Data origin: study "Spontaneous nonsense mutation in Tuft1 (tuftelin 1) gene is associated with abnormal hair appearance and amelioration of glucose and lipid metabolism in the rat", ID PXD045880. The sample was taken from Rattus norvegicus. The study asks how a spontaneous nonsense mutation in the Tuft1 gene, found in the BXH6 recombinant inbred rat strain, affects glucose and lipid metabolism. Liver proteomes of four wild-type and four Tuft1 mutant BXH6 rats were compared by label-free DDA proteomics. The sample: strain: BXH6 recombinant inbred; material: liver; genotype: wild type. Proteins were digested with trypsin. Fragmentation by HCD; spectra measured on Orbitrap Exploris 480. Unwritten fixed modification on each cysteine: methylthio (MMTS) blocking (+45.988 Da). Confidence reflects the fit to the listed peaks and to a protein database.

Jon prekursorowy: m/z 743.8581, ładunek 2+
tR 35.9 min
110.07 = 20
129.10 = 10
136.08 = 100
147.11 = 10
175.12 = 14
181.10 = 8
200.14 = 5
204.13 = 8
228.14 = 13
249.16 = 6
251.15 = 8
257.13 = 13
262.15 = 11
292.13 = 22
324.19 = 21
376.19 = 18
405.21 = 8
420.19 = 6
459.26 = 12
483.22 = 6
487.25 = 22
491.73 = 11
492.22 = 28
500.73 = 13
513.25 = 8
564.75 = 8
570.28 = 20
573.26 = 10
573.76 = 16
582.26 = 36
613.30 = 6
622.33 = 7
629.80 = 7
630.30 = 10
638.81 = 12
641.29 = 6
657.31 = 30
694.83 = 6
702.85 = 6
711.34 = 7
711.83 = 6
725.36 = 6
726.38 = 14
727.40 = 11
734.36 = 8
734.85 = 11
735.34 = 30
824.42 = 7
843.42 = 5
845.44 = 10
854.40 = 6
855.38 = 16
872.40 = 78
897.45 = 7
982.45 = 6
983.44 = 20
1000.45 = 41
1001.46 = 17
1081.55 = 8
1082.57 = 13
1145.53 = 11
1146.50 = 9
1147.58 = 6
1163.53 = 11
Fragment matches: immonium Y 136.08; y8 872.40; y9 1000.45; y10²⁺ 582.26; y6 657.31; precursor-NH3²⁺ 735.34; y9-NH3²⁺ 492.22; b4 487.25; int YQ 292.13; b3 324.19; immonium H 110.07; y9-NH3 983.44; y5 570.28; y3 376.19; y10-NH3²⁺ 573.76; y8-NH3 855.38; y1 175.12; y9²⁺ 500.73; int QQ 257.13; a4 459.26; y11²⁺ 638.81; y10 1163.53; y9-H2O²⁺ 491.73; y2 262.15; precursor-H2O²⁺ 734.85; y10-H2O 1145.53; y11-NH3²⁺ 630.30; y10-H2O²⁺ 573.26; y10-NH3 1146.50; y4 513.25; int LYQ 405.21; y11-H2O²⁺ 629.80; y9-H2O 982.45; int YQQ 420.19; y8-H2O 854.40; b6-H2O 725.36
First choice: (-17.03)-QVLYQQSSGHNSR
Match probability: 99%
Other candidates: none found
Formula: C62H95N21O22
Calculated monoisotopic mass: 1485.6961 Da
Share of listed intensity explained: 76%
Cleavages seen: 10 of 12
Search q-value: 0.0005
Organism: Rattus norvegicus
Precursor neutral mass: 1485.702 Da
Order taken from the database: Q1-V2, Q6-S7